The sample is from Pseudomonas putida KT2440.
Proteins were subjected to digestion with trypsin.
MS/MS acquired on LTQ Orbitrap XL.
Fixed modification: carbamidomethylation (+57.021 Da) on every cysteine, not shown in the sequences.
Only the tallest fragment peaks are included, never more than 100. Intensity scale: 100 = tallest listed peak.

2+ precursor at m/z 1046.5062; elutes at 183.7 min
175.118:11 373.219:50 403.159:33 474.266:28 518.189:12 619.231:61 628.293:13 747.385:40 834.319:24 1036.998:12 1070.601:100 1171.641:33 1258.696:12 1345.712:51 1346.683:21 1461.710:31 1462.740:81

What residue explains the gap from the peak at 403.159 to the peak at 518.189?
Gap 115.030: aspartate (D), residue mass 115.027.

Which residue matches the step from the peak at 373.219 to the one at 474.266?
Gap 101.047: threonine (T), residue mass 101.048.

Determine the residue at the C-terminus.
R, that is, arginine.

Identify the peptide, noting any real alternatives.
{"(pyro)-QYQDTQSSTPLLCLTPTR": 0.99}

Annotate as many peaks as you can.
{"y1": 175.118, "y3": 373.219, "b3": 403.159, "y4": 474.266, "b4": 518.189, "b5": 619.231, "y6": 747.385, "b7": 834.319, "y9": 1070.601, "y10": 1171.641, "y11": 1258.696, "y12": 1345.712}

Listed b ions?
b3, b4, b5 and b7.